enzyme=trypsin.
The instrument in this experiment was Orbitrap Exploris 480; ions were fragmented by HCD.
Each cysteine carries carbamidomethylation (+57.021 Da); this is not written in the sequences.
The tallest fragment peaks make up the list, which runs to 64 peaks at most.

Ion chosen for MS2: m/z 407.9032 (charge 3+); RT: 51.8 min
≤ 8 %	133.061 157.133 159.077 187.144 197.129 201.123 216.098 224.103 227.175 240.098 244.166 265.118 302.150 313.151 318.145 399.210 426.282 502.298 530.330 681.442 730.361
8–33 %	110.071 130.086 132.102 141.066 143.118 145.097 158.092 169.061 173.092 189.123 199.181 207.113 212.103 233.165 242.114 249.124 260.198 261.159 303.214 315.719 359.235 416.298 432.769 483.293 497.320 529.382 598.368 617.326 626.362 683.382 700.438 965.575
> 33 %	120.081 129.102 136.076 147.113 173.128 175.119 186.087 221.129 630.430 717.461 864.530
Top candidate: ANATFSTLIKR
Confidence: 0.99
Modifications: none
Elemental formula: C54H92N16O16
Theoretical neutral mass: 1220.6877 Da
Cleavages seen: 9 of 10
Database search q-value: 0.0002
Order not shown by the fragments: A1-N2
Assignments: immonium F (120.081), internal AT-CO (145.097), a2 (158.092), b2-NH3 (169.061), internal AT (173.092), y1 (175.119), b2 (186.087), internal LI-CO (199.181), internal TF-CO (221.129), internal LI (227.175), b3-NH3 (240.098), internal TF (249.124), y2 (303.214), y5++ (315.719), y6++ (359.235), y3 (416.298), y7++ (432.769), y8++ (483.293), y4 (529.382), y5 (630.430), y6-NH3 (700.438), y6 (717.461), y7 (864.530), y8 (965.575)